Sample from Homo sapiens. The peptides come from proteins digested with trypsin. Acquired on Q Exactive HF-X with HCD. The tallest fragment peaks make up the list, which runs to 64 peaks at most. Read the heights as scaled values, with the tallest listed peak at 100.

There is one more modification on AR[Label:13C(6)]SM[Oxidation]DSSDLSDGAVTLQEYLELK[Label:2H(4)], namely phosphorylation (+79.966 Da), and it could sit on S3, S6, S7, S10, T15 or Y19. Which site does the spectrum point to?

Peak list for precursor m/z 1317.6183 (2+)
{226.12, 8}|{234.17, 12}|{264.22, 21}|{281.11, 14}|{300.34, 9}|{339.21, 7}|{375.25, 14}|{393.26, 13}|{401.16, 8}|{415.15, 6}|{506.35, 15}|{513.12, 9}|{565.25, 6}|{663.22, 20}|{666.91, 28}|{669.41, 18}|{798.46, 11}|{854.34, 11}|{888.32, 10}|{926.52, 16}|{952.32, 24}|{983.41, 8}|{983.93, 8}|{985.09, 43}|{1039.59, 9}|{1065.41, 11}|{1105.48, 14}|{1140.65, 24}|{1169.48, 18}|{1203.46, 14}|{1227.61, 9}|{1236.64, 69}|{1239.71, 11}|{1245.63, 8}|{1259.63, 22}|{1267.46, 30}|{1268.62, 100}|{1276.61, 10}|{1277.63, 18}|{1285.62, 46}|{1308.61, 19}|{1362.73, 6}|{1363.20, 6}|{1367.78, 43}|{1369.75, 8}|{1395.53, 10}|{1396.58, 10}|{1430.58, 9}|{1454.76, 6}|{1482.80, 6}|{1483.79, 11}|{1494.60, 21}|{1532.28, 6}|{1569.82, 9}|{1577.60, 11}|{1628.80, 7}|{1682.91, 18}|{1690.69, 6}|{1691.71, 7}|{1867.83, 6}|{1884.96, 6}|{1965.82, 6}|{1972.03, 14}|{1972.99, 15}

The modification is located at S3, i.e. AR[Label:13C(6)]S[Phospho]M[Oxidation]DSSDLSDGAVTLQEYLELK[Label:2H(4)]. Checked against b_3 at 401.16, b_5 at 663.22 and y_18 at 1972.03: S3 fits, no fit for S6. It is S3, and not S7, that fits b_3 at 401.16, b_5 at 663.22 and y_18 at 1972.03. It is S3, and not S10, that fits b_5 at 663.22, b_8 at 952.32 and y_15 at 1682.91.

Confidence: 0.98
Marked peaks: 234.17 (b_2); 264.22 (y_2); 375.25 (y_3-H2O); 393.26 (y_3); 401.16 (b_3); 506.35 (y_4); 565.25 (b_5-H3PO4); 663.22 (b_5); 669.41 (y_5); 798.46 (y_6); 854.34 (b_8-H3PO4); 888.32 (b_8-CH4SO); 926.52 (y_7); 952.32 (b_8); 983.41 (b_18²⁺); 1039.59 (y_8); 1065.41 (b_9); 1140.65 (y_9); 1169.48 (b_11-H3PO4); 1203.46 (b_11-CH4SO); 1239.71 (y_10); 1267.46 (b_11); 1268.62 (precursor-H3PO4²⁺); 1285.62 (precursor-CH4SO²⁺); 1308.61 (precursor-H2O²⁺); 1367.78 (y_12); 1395.53 (b_13); 1430.58 (b_14-CH4SO); 1482.80 (y_13); 1483.79 (y_13 M+1); 1494.60 (b_14); 1569.82 (y_14); 1577.60 (b_15-H2O); 1682.91 (y_15); 1690.69 (b_16-H2O); 1691.71 (b_16-NH3); 1867.83 (b_18-H3PO4); 1884.96 (y_17); 1965.82 (b_18); 1972.03 (y_18)